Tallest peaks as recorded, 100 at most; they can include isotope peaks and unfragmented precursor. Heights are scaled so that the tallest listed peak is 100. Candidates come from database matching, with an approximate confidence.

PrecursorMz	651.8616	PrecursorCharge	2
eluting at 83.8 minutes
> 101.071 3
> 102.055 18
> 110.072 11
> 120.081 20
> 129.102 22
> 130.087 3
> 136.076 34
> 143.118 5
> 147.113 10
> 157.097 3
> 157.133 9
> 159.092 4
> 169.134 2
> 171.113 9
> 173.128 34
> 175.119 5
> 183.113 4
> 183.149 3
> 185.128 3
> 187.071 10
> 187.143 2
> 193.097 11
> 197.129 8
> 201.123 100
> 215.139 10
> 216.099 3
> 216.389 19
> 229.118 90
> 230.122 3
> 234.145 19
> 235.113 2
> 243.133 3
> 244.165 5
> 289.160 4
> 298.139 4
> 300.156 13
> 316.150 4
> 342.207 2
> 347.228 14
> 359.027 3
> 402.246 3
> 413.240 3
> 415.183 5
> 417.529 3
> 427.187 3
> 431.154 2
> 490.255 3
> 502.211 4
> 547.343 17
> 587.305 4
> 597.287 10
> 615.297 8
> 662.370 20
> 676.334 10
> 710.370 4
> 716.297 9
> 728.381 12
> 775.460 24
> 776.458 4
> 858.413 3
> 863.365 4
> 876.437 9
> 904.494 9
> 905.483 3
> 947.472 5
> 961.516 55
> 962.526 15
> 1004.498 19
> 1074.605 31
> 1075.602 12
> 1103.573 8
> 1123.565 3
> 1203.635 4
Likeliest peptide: VELGEIDSIISK - almost certain, 99%
Elemental formula: C57H99N13O21; Calculated mass: 1301.7078 Da; Precursor mass error: +0.6 ppm; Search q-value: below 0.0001; Precursor neutral mass: 1301.709 Da
Fragment ions:
m/z 147.113: y1
m/z 234.145: y2
m/z 347.228: y3
m/z 547.343: y5
m/z 662.370: y6
m/z 775.460: y7
m/z 904.494: y8
m/z 961.516: y9
m/z 1074.605: y10
m/z 1203.635: y11
m/z 229.118: b2
m/z 342.207: b3
m/z 129.102: y1-H2O
m/z 130.087: y1-NH3
m/z 201.123: a2
m/z 143.118: int. LG-CO
m/z 171.113: int. LG
m/z 187.071: int. GE
m/z 215.139: int. EL-CO
m/z 243.133: int. EL
m/z 298.139: int. IDS-H2O
m/z 300.156: int. ELG
m/z 316.150: int. IDS
m/z 413.240: int. LGEI
m/z 415.183: int. GEID
m/z 102.055: imm E
m/z 230.122: b2 isotope
m/z 776.458: y7 isotope
m/z 962.526: y9 isotope
m/z 1075.602: y10 isotope

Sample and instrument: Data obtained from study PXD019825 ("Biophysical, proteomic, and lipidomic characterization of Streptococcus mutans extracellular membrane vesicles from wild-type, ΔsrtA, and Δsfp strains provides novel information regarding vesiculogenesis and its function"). Species of origin: Streptococcus mutans serotype C. Protease used: trypsin. Spectra from Q Exactive HF.